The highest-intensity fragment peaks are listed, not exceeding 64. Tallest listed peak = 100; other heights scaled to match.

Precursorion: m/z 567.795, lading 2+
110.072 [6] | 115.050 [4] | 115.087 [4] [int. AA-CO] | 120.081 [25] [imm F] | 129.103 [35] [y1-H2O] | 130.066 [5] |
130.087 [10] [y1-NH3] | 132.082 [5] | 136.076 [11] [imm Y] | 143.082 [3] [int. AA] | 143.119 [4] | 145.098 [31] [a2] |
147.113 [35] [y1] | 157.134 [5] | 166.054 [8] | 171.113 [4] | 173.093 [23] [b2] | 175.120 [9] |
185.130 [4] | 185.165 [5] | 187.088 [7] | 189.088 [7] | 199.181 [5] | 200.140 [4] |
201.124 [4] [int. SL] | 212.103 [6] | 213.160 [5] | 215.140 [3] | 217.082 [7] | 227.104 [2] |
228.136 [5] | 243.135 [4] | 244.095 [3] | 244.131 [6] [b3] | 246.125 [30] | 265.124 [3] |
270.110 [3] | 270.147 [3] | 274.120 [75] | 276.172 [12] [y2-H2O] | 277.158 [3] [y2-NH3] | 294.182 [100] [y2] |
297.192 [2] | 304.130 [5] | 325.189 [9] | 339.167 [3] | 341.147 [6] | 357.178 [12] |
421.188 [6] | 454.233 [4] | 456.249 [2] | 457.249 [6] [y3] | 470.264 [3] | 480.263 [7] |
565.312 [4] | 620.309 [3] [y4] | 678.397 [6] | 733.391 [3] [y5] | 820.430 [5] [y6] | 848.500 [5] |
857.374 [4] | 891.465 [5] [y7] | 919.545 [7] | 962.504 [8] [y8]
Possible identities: {"TAAASLYYFK": "99%"}
Mods: none; Molecular formula: C55H79N11O15; Calculated mass: 1133.5757 Da; Bond coverage: 8 of 9; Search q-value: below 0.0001

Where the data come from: The digestion used trypsin. Fragmented using HCD.